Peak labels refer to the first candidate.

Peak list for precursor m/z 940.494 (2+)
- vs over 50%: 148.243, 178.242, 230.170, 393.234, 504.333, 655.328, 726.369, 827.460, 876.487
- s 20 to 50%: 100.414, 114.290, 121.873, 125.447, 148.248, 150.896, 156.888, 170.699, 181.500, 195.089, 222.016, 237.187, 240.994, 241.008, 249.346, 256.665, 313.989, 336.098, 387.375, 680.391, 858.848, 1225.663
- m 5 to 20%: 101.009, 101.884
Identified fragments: 230.170 = cleaved tag | 655.328 = b3 | 504.333 = y2 | 726.369 = b4 | 393.234 = b1 | 1225.663 = y9
Ranked matches:
1) (tmt)-YFDAATSEYVQK(tmt) (highly likely, 90%)
Monoisotopic mass: 1878.9769 Da
From protein: Fructose-1,6-bisphosphatase isozyme 2 (FBP2, A0ABI7WG32)
Taxon: Felis catus
Measured neutral mass: 1878.973 Da

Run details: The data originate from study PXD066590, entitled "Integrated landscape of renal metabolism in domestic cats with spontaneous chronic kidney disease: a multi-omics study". Source organism: Felis catus. Experimental condition: material: kidney medulla. The proteins were cleaved with trypsin. What were the spectra measured on? Orbitrap Fusion Lumos.